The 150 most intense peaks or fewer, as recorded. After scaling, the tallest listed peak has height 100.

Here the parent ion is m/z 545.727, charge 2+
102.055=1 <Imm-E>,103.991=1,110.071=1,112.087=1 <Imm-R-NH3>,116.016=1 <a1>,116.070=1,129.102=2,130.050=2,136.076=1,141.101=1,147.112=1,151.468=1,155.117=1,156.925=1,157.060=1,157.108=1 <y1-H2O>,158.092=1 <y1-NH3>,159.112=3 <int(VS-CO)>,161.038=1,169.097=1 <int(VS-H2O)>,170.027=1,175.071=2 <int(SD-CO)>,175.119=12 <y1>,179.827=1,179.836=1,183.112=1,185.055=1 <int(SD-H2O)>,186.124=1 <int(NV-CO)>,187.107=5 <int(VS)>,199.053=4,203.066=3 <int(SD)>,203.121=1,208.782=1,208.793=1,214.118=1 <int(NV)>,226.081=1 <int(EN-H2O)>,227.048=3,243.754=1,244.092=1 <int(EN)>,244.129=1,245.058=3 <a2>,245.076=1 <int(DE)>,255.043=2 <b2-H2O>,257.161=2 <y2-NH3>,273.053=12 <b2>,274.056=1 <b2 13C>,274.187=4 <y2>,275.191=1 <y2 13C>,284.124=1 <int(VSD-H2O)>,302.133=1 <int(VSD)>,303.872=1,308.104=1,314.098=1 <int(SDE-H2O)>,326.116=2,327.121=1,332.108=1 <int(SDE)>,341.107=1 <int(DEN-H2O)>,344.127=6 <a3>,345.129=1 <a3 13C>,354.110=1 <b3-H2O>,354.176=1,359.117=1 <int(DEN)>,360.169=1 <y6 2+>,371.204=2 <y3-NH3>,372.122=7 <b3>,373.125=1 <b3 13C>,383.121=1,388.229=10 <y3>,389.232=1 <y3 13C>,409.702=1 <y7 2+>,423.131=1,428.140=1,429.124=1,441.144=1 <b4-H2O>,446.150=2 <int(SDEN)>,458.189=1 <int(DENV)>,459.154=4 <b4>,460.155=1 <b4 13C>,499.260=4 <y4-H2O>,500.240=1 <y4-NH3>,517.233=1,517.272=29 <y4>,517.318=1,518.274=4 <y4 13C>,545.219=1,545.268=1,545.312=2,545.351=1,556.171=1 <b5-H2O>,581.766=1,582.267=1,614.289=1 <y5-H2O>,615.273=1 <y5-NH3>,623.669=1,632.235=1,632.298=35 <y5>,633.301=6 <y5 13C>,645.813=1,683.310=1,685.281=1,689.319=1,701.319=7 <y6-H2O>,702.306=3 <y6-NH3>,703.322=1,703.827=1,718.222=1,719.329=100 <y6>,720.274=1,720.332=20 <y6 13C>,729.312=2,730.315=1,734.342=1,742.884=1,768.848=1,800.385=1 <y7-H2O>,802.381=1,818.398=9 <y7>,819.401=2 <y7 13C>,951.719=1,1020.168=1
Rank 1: C(pyrocam)EVSDENVR
Conf.: 0.75
Runners-up: n/a

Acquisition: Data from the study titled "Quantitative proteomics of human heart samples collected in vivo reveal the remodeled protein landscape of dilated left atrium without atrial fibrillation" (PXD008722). Species: Homo sapiens. Sample details: material: right atrium biopsy; clinical group: mitral valve regurgitation; fraction: 4. Proteolysis: trypsin. These are HCD spectra acquired on Q Exactive.